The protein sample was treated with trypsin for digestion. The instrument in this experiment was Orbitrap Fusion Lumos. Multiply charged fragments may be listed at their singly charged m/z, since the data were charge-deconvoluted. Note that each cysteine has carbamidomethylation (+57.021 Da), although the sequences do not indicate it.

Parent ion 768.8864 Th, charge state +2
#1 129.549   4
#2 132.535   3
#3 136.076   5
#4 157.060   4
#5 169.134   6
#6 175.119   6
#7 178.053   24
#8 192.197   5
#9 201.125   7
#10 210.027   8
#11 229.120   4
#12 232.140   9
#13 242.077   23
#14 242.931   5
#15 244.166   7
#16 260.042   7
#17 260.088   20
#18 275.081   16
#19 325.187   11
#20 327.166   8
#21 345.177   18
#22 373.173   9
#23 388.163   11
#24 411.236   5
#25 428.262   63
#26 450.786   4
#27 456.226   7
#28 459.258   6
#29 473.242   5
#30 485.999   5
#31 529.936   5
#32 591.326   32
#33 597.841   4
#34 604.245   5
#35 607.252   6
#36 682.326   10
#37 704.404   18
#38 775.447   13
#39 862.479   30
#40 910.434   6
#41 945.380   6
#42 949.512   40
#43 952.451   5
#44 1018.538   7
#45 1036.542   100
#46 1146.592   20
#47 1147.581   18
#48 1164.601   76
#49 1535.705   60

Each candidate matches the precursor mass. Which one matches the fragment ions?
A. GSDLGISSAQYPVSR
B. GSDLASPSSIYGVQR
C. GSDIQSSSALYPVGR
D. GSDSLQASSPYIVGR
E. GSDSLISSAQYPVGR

Best fit: C

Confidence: 99%
Peak annotations: 136.076 (Imm-Y); 175.119 (y1); 201.125 (internal-DI-CO); 229.120 (internal-DI); 232.140 (y2); 242.077 (b3-H2O); 260.088 (b3); 345.177 (a4); 373.173 (b4); 411.236 (y4-NH3); 428.262 (y4); 591.326 (y5); 704.404 (y6); 775.447 (y7); 862.479 (y8); 949.512 (y9); 1018.538 (y10-H2O); 1036.542 (y10); 1146.592 (y11-H2O); 1147.581 (y11-NH3); 1164.601 (y11)